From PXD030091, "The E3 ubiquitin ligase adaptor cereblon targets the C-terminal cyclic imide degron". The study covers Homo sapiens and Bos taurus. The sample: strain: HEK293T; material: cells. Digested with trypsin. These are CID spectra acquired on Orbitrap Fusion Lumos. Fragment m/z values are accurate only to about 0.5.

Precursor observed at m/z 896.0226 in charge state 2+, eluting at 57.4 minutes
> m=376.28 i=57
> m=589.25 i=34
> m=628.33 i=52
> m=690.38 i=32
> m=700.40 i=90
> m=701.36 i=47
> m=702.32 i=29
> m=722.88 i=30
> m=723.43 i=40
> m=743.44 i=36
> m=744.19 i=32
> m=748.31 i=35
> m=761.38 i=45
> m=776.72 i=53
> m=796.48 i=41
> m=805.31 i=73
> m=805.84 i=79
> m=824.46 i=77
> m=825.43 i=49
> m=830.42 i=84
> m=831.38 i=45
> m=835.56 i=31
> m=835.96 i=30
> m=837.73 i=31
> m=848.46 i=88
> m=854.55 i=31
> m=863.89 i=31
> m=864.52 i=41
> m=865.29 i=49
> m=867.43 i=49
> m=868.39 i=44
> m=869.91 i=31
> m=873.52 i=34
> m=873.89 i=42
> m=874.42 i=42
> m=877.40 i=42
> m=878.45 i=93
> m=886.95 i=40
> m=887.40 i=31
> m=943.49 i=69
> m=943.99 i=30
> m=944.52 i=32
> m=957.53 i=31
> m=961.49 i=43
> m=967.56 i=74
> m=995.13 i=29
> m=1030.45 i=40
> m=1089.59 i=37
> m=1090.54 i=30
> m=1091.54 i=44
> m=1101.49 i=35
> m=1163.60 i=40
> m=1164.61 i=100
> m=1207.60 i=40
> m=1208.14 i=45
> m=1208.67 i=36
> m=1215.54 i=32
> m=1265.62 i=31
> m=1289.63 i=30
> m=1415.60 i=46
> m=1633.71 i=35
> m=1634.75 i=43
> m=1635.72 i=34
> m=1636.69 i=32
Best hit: [TMT6plex]-GAGSSIQLSANTVK[TMT6plex] - 99%
Mods: a TMT 6/10/11-plex tag on the N-terminus and a TMT 6/10/11-plex tag on K14
Mass error: +0.2 ppm
Explained intensity: 27%
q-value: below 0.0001
Measured neutral mass: 1790.031 Da
Ions assigned:
> m=376.28 i=57 <y1>
> m=589.25 i=34 <b5>
> m=628.33 i=52 <unassigned>
> m=690.38 i=32 <y4>
> m=700.40 i=90 <unassigned>
> m=701.36 i=47 <unassigned>
> m=702.32 i=29 <b6>
> m=722.88 i=30 <unassigned>
> m=723.43 i=40 <unassigned>
> m=743.44 i=36 <unassigned>
> m=744.19 i=32 <unassigned>
> m=748.31 i=35 <unassigned>
> m=761.38 i=45 <y5>
> m=776.72 i=53 <unassigned>
> m=796.48 i=41 <unassigned>
> m=805.31 i=73 <unassigned>
> m=805.84 i=79 <unassigned>
> m=824.46 i=77 <unassigned>
> m=825.43 i=49 <unassigned>
> m=830.42 i=84 <b7>
> m=831.38 i=45 <b7 iso1>
> m=835.56 i=31 <unassigned>
> m=835.96 i=30 <unassigned>
> m=837.73 i=31 <unassigned>
> m=848.46 i=88 <y6>
> m=854.55 i=31 <unassigned>
> m=863.89 i=31 <unassigned>
> m=864.52 i=41 <unassigned>
> m=865.29 i=49 <unassigned>
> m=867.43 i=49 <unassigned>
> m=868.39 i=44 <unassigned>
> m=869.91 i=31 <unassigned>
> m=873.52 i=34 <unassigned>
> m=873.89 i=42 <unassigned>
> m=874.42 i=42 <unassigned>
> m=877.40 i=42 <unassigned>
> m=878.45 i=93 <unassigned>
> m=886.95 i=40 <precursor-H2O^2>
> m=887.40 i=31 <unassigned>
> m=943.49 i=69 <b8>
> m=943.99 i=30 <unassigned>
> m=944.52 i=32 <unassigned>
> m=957.53 i=31 <unassigned>
> m=961.49 i=43 <y7>
> m=967.56 i=74 <unassigned>
> m=995.13 i=29 <unassigned>
> m=1030.45 i=40 <b9>
> m=1089.59 i=37 <y8>
> m=1090.54 i=30 <y8 iso1>
> m=1091.54 i=44 <unassigned>
> m=1101.49 i=35 <b10>
> m=1163.60 i=40 <unassigned>
> m=1164.61 i=100 <unassigned>
> m=1207.60 i=40 <unassigned>
> m=1208.14 i=45 <unassigned>
> m=1208.67 i=36 <unassigned>
> m=1215.54 i=32 <b11>
> m=1265.62 i=31 <unassigned>
> m=1289.63 i=30 <y10>
> m=1415.60 i=46 <unassigned>
> m=1633.71 i=35 <unassigned>
> m=1634.75 i=43 <unassigned>
> m=1635.72 i=34 <unassigned>
> m=1636.69 i=32 <unassigned>